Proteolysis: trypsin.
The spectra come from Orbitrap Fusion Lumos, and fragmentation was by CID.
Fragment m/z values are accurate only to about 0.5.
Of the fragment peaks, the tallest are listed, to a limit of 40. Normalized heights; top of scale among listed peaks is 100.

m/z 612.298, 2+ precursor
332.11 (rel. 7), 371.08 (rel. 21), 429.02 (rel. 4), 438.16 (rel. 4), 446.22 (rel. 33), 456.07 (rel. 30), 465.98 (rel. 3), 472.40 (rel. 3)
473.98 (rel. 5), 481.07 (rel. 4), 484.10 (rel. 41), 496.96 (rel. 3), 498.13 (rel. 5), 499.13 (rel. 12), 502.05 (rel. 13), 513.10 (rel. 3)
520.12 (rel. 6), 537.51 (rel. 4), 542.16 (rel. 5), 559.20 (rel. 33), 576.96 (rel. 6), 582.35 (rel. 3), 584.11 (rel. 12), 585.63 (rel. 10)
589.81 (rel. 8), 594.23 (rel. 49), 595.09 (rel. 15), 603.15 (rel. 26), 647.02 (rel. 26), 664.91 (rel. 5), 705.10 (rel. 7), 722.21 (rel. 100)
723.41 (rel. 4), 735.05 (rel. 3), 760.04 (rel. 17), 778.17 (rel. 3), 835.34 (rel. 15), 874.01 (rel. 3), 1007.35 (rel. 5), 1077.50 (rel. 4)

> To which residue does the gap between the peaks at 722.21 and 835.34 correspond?
Peak-to-peak difference 113.13; matches leucine or isoleucine (L/I), residue mass 113.08.

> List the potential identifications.
ESGDIYINGQK
How sure: 99%

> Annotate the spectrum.
332.11 is y3, 371.08 is b4-H2O, 429.02 is y4-NH3, 446.22 is y4, 484.10 is b5-H2O, 502.05 is b5, 542.16 is y5-NH3, 559.20 is y5, 603.15 is precursor-H2O^2, 647.02 is b6-H2O, 722.21 is y6, 723.41 is y6 M+1, 778.17 is b7, 835.34 is y7, 1007.35 is y9